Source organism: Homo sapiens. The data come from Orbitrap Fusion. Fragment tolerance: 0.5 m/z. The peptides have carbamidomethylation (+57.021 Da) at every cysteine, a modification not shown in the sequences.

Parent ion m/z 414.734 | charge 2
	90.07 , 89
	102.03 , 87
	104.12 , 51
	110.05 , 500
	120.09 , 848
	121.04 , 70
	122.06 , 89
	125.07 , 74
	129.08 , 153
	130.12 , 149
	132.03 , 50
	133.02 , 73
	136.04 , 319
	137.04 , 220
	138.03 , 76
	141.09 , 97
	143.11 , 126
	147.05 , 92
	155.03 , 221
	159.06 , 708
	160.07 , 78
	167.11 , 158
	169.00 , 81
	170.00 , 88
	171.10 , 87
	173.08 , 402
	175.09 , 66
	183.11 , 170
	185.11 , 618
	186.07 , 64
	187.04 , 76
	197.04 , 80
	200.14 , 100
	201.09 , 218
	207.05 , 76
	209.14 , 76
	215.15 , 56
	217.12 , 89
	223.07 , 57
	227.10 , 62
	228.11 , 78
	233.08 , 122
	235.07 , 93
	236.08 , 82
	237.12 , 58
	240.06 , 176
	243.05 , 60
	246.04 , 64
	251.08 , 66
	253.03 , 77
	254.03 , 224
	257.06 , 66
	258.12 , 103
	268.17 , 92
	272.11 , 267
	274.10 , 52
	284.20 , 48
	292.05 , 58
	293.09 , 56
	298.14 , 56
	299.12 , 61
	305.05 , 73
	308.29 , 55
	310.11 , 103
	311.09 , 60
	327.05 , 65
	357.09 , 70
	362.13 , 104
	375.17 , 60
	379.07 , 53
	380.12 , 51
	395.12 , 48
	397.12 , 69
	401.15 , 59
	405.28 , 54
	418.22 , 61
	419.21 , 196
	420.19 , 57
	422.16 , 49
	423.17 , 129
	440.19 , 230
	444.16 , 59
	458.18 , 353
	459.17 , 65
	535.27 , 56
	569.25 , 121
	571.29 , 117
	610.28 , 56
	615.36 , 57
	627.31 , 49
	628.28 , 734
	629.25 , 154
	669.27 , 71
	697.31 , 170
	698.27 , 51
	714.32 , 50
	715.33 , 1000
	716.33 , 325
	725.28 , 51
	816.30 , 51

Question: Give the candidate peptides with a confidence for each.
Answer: {"LSGLWSR[+10.0083]": "near certain, 99%"}

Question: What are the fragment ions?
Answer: 159.06 imm(W), 167.11 y(1)-H2O, 173.08 a(2), 183.11 b(2)-H2O, 185.11 y(1), 201.09 b(2), 240.06 b(3)-H2O, 258.12 b(3), 272.11 y(2), 440.19 y(3)-H2O, 458.18 y(3), 459.17 y(3) 13C, 571.29 y(4), 610.28 y(5)-H2O, 628.28 y(5), 629.25 y(5) 13C, 697.31 y(6)-H2O, 715.33 y(6), 716.33 y(6) 13C

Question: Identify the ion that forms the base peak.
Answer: The ion y(6) gives the peak at m/z 715.33; it corresponds to the last 6 residues (SGLWSR), charge 1+.

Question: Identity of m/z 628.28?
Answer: The signal at m/z 628.28 is annotated y(5): the last 5 residues (GLWSR), charge 1+.

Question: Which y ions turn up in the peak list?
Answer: y1, y2, y3, y4, y5 and y6.

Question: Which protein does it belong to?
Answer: Torsin-1A-interacting protein 2 (TOR1AIP2, Q8NFQ8), residues 443 to 449.